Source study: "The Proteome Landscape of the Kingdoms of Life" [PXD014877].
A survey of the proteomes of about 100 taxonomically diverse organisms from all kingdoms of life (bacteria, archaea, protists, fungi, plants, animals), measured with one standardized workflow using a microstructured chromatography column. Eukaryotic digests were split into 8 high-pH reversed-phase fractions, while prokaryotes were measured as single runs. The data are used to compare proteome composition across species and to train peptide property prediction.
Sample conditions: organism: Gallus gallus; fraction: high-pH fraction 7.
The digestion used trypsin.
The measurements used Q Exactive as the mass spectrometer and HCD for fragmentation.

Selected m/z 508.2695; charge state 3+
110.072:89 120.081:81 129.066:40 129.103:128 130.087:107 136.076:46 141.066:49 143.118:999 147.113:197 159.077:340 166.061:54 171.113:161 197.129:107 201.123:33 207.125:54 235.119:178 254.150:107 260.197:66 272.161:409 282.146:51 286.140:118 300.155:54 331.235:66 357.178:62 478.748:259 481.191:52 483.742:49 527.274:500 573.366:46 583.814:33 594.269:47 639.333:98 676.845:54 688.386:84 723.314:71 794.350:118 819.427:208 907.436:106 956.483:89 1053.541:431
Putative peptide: AVE[Carbamidomethyl]IPHMDIEALK
Confidence: 85%
Elemental formula: C67H111N17O21S; Theoretical neutral mass: 1521.7861 Da; Precursor mass error: +0.4 ppm; Explained intensity: 79%; Bonds covered: 10 of 12; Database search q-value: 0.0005; Measured neutral mass: 1521.787 Da; Order taken from the database: A1-V2, I9-E10
Fragment assignments:
m/z 143.118: a(2)
m/z 527.274: y(9)(2+)
m/z 1053.541: y(9)
m/z 272.161: int E[Carbamidomethyl]I-28
m/z 478.748: y(8)(2+)
m/z 819.427: y(7)
m/z 147.113: y(1)
m/z 235.119: int PH
m/z 171.113: b(2)
m/z 129.103: y(1)-18
m/z 286.140: int VE[Carbamidomethyl]
m/z 130.087: y(1)-17
m/z 110.072: imm H
m/z 956.483: y(8)
m/z 688.386: y(6)
m/z 723.314: int PHMDIE
m/z 331.235: y(3)
m/z 260.197: y(2)
m/z 357.178: b(3)
m/z 300.155: int E[Carbamidomethyl]I
m/z 676.845: y(11)(2+)
m/z 207.125: int PH-28
m/z 481.191: int PHMD
m/z 282.146: int E[Carbamidomethyl]I-18
m/z 594.269: int PHMDI
m/z 573.366: y(5)
m/z 583.814: y(10)(2+)